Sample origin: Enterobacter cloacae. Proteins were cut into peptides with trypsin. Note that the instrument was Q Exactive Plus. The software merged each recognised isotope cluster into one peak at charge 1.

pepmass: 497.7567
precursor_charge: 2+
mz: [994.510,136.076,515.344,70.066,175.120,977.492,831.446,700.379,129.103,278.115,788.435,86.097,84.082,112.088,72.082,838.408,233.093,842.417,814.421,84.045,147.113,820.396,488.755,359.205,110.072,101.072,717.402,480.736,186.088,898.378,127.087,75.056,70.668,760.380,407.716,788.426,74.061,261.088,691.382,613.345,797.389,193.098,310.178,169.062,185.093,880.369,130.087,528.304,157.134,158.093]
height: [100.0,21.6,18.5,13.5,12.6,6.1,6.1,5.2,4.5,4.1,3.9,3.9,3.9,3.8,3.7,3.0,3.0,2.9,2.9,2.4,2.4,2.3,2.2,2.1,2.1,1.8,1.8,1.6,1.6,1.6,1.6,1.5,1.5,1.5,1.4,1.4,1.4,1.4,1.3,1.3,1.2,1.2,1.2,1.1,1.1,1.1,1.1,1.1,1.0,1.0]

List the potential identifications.
YNSDALRR (probable)

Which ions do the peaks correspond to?
175.120: y1; 515.344: y4; 717.402: y6; 359.205: y6^2+; 831.446: y7; 278.115: b2; 820.396: b7; 158.093: y1-17; 613.345: y5-17; 700.379: y6-17; 814.421: y7-17; 407.716: y7-17^2+; 261.088: b2-17; 488.755: precursor-18^2+; 994.510: precursor; 86.097: Imm-L/I; 112.088: Imm-R-17; 136.076: Imm-Y

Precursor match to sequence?
Expected m/z 497.7569; deviation -0.3 ppm.

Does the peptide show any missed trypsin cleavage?
It contains 1, located after R7.